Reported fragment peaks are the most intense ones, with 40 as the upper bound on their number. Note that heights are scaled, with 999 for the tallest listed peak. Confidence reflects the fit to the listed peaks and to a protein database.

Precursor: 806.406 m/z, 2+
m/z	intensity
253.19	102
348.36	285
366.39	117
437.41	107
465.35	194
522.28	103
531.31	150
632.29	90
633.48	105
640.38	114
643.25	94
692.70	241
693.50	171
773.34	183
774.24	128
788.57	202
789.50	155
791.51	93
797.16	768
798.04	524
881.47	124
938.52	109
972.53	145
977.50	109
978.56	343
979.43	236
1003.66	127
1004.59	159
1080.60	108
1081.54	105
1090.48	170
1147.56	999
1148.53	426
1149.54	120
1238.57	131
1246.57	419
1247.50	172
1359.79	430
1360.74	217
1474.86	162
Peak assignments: y(10) 1147.56, parent-H2O^2+ 797.16, y(12) 1359.79, y(10) M+1 1148.53, y(11) 1246.57, b(3)-H2O 348.36, y(12) M+1 1360.74, b(4) 465.35, y(11) M+1 1247.50, y(9) 1090.48, y(13) 1474.86, b(9) 972.53, y(8) 1003.66, b(3) 366.39, y(5) 640.38, a(4) 437.41, b(5) 522.28, b(2) 253.19, b(8)-H2O 791.51
Candidate: HDLVGSSIYTQTYK
Match confidence: very high
Also possible: -
PTMs: none
Formula: C72H110N18O24
Monoisotopic mass: 1610.7940 Da
Matched intensity: 59%
Backbone bonds with an ion: 7 of 13
Measured neutral mass: 1610.797 Da

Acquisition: Species in the dataset: Bathymodiolus thermophilus and Bathymodiolus azoricus. Sample details: material: gill tissue. The protease here was trypsin. Low-resolution MS/MS; allow 0.5 m/z on fragment masses.